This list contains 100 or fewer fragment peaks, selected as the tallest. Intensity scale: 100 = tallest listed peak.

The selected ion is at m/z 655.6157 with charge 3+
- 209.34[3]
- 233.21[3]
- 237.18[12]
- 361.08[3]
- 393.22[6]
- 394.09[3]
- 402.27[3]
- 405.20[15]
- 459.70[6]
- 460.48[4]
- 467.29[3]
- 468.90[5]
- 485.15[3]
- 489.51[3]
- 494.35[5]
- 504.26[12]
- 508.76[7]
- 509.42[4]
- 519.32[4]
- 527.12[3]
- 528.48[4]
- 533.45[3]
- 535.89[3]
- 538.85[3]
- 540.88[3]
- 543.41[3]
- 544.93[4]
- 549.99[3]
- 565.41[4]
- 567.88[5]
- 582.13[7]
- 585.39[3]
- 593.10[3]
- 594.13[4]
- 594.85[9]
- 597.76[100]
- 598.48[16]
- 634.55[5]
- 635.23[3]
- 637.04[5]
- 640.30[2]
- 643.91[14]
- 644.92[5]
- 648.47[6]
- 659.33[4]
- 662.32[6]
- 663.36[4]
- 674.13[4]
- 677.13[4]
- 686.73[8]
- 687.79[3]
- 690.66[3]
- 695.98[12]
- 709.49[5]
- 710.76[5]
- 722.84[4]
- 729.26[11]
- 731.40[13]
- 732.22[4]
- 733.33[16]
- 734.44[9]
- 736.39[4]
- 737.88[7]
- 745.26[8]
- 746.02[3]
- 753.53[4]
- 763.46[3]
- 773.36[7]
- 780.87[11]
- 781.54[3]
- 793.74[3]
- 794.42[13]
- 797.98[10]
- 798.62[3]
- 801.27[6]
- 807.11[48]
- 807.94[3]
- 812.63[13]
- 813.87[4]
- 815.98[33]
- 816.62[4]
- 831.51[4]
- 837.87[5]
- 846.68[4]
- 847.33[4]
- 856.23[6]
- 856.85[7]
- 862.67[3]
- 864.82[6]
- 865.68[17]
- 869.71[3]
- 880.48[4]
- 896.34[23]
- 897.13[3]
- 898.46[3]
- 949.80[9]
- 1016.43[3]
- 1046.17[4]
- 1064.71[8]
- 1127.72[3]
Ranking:
1. HVS(+79.97)SSVSHDSEASAVTER (possible)
2. HVSS(+79.97)SVSHDSEASAVTER (unlikely)
3. HVSSS(+79.97)VSHDSEASAVTER (unlikely)
Fragment matches for the first candidate: 237.18 (b2); 393.22 (b4-H3PO4); 405.20 (y3); 459.70 (b9-H3PO4^2); 504.26 (y4); 567.88 (b11-H3PO4^2); 597.76 (b17^3); 662.32 (y6); 686.73 (b13-H2O^2); 695.98 (b13^2); 731.40 (b14^2); 733.33 (y7); 734.44 (y7 M+1); 780.87 (b15^2); 815.98 (y16-H3PO4^2); 865.68 (y17-H3PO4^2); 896.34 (b17^2); 1016.43 (b9); 1064.71 (y10)

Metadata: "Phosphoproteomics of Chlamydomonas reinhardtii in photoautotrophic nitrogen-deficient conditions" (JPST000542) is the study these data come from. Conditions of this sample: organism: Chlamydomonas reinhardtii; material: cells; genotype: wild type; medium: photoautotrophic, nitrogen-deficient, air with 5% CO2. Proteins were cut into peptides with trypsin. Data were collected on LTQ Orbitrap. The fragment scans are low resolution (about ±0.5 m/z).